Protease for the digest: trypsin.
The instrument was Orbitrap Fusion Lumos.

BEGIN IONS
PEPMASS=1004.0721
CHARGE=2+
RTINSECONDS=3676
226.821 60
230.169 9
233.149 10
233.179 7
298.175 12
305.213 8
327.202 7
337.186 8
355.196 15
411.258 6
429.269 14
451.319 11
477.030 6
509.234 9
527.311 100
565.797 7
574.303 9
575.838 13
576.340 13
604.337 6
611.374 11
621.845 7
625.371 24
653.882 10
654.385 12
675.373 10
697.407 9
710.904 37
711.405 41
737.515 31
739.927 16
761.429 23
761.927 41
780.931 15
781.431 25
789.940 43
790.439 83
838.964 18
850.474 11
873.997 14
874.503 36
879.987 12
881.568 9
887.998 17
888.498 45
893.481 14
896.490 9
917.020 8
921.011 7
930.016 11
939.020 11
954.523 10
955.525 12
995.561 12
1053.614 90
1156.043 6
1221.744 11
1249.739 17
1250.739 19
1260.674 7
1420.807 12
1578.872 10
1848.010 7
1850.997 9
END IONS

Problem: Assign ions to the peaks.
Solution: 233.149: y2 | 298.175: internal PVT | 305.213: tag ion | 355.196: internal TGPV | 411.258: y4-18 | 429.269: y4 | 625.371: b7^2+ | 653.882: b8^2+ | 654.385: b8^2+ isotope | 710.904: b9^2+ | 711.405: b9^2+ isotope | 737.515: b1 | 761.429: b10^2+ | 761.927: b10^2+ isotope | 780.931: b11-18^2+ | 781.431: b11-17^2+ | 789.940: b11^2+ | 881.568: b3 | 887.998: b13^2+ | 930.016: b14-17^2+ | 954.523: y10 | 955.525: y10 isotope | 995.561: p-17^2+ | 1053.614: b5 | 1221.744: a7 | 1249.739: b7 | 1250.739: b7 isotope | 1420.807: b9 | 1578.872: b11

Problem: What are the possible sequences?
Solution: [TMTpro]-K[TMTpro]GSGDPVGNTGPVTI
Match confidence: 99%

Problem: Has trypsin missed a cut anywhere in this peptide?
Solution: The enzyme failed to cut after K1, giving a count of 1.

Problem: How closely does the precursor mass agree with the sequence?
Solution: The m/z should be 1004.0720 in theory, so the error is +0.1 ppm.

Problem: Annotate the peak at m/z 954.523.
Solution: The peak at m/z 954.523 is the ion y10, which here means the last 10 residues (PVGNTGPVTI), charge 1+.